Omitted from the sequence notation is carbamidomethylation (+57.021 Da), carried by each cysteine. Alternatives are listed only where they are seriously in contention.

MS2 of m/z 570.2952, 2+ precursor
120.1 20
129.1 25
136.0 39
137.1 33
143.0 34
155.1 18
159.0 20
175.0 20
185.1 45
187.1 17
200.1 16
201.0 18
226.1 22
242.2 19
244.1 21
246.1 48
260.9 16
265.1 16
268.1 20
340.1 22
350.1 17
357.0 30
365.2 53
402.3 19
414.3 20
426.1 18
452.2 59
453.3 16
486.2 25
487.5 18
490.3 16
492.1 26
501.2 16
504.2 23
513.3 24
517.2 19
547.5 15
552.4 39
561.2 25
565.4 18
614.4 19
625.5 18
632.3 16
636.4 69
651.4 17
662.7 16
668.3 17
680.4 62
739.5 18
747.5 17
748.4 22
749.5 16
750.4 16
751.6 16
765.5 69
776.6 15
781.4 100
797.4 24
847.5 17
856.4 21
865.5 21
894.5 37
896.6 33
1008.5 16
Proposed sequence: ENMEAISPLK(+8) (confidence 99%)
Theoretical neutral mass: 1138.5784 Da; Precursor error: -2.2 ppm; Matched intensity: 30%; Cleavages seen: 8 of 9; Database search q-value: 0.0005; Organism: Homo sapiens
Identified fragments: 155.1 (y1) | 226.1 (b2-H2O) | 244.1 (b2) | 268.1 (y2) | 357.0 (b3-H2O) | 365.2 (y3) | 452.2 (y4) | 453.3 (y4 13C) | 486.2 (b4-H2O) | 504.2 (b4) | 565.4 (y5) | 636.4 (y6) | 748.4 (y7-NH3) | 765.5 (y7) | 896.6 (y8)

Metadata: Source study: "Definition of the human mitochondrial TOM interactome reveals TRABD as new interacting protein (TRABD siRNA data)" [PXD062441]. Sample from Homo sapiens. Protein digestion was performed with trypsin. Fragment spectra were generated by HCD and measured on Orbitrap Ascend. Fragment tolerance: 0.5 m/z.